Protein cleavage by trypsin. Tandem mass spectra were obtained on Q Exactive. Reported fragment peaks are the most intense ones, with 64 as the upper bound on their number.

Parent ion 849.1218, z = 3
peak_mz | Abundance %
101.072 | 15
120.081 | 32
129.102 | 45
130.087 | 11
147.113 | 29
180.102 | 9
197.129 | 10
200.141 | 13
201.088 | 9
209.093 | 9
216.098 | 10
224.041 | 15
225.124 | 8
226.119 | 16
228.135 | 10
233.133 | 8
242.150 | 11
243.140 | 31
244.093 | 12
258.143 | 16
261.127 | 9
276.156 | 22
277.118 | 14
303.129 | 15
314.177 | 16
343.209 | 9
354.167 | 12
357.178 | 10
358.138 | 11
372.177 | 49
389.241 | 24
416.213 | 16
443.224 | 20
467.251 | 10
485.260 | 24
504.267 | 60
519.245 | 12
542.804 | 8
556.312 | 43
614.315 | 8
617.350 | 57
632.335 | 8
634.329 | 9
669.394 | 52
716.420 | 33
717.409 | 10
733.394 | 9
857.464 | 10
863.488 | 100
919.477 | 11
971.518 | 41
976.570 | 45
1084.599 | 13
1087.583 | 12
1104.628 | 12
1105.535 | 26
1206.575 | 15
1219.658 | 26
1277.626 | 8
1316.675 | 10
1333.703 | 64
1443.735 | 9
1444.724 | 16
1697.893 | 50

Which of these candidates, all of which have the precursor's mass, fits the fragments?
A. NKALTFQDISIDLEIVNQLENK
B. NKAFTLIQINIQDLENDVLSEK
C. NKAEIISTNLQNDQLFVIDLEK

Choose C, NKAEIISTNLQNDQLFVIDLEK. Matching the b and y ions to the spectrum gives 2 for A, 3 for B and 17 for C.

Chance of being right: 99%
Ions assigned: y1 +K = 147.113, y2 +E = 276.156, y3 +L = 389.241, y4 +D = 504.267, y5 +I = 617.350, y6 +V = 716.420, y7 +F = 863.488, y8 +L = 976.570, y9 +Q = 1104.628, y10 +D = 1219.658, y11 +N = 1333.703, b4 = 443.224, b5 +I = 556.312, b6 +I = 669.394, b9 +STN = 971.518, b10 +L = 1084.599, b10(2+) = 542.804, y1-18 = 129.102, y1-17 = 130.087, y2-18 = 258.143, y11-17 = 1316.675, y12-18 = 1443.735, y12-17 = 1444.724, b2-17 = 226.119, int KA = 200.141, int AE = 201.088, int TN = 216.098, int NL = 228.135, int LQ = 242.150, int DQ = 244.093, int STN = 303.129, int DQL = 357.178, int QND = 358.138, int ISTN = 416.213, immonium Q = 101.072, immonium F = 120.081